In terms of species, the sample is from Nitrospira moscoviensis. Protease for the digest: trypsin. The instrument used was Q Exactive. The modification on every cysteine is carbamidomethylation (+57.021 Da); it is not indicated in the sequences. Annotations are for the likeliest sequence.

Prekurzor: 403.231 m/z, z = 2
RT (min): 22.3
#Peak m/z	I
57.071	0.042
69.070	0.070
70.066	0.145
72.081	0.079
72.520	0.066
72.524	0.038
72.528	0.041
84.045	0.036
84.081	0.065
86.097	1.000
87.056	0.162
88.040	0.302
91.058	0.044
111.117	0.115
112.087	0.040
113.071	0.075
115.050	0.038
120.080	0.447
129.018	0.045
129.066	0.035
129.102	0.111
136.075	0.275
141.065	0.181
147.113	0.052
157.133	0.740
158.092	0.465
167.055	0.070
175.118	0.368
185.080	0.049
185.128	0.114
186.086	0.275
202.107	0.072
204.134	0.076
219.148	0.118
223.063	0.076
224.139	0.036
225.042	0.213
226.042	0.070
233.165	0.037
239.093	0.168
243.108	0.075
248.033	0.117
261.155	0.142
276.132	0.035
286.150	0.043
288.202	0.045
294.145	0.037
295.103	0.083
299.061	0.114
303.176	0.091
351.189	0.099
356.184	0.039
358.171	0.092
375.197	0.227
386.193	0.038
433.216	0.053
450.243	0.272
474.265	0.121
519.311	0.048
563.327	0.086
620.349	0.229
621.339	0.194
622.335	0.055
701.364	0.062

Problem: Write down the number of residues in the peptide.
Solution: The peptide has 8 residues.

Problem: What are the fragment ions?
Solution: L/I immonium 86.097, a2 157.133, F immonium 120.080, y4 375.197, y6 621.339, N immonium 87.056, y3 261.155, y5 474.265, b2 185.128, y1-H2O 129.102, y4-NH3 358.171, V immonium 72.081, y2 204.134, K-NH3 immonium 84.081, y1 147.113

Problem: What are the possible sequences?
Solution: ALFVNGGK
Match confidence: 0.99
Likely interfering peptide: NAGIFQR, 2+, precursor 403.22. Ions: y1 175.118, b2 186.086, b3 243.108, y2 303.176, y3 450.243, y4 563.327, y5 620.349